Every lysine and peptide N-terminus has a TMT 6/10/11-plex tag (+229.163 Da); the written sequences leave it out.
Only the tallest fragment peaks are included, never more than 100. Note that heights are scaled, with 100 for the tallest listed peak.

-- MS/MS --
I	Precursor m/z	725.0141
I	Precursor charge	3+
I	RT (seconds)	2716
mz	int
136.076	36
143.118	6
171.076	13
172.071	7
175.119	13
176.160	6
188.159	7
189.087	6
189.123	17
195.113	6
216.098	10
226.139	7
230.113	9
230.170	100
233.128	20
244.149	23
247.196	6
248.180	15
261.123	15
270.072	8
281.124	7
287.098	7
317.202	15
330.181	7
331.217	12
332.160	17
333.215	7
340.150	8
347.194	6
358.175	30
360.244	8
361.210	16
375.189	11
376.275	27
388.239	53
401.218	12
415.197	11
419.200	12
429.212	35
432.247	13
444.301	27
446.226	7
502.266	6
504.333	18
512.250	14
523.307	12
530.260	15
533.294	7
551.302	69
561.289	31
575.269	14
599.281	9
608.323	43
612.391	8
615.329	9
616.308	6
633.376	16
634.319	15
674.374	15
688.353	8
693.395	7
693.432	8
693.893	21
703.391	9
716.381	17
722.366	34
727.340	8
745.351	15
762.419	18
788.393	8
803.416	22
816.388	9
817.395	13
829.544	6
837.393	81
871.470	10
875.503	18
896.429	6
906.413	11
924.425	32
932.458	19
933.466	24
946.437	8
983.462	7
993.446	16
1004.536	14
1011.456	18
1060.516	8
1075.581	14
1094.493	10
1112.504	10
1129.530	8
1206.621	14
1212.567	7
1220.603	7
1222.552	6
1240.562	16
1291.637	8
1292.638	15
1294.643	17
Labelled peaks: y2 at 189.123; y9 at 933.466; b1 at 317.202; b2 at 388.239; b3 at 551.302; b4 at 608.323; b5 at 722.366; b6 at 837.393; b7 at 924.425; b8 at 1011.456; b9 at 1112.504; b10 at 1240.562; b3-H2O at 533.294; b7-H2O at 906.413; b8-H2O at 993.446; b9-H2O at 1094.493; b10-H2O at 1222.552; a2 at 360.244; a3 at 523.307; a7 at 896.429; a8 at 983.462; a10 at 1212.567; int GND at 287.098; int PYA at 332.160; int PPY at 358.175; int PPYA at 429.212; int PPYAT at 530.260; imm(Y) at 136.076; intact tag at 230.170
Peptide: SAYGNDSSTQPPYATSQAV
Assignment confidence: 0.99
Formula: C90[13C]4H142N23[15N]O35; Theoretical neutral mass: 2172.0174 Da; Matched intensity: 47%; Bond coverage: 11 of 18

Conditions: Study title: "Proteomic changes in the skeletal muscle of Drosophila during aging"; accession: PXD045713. Sample organism: Drosophila melanogaster. Digestion of the proteins employed trypsin. Spectra from Orbitrap Fusion, fragmentation method HCD.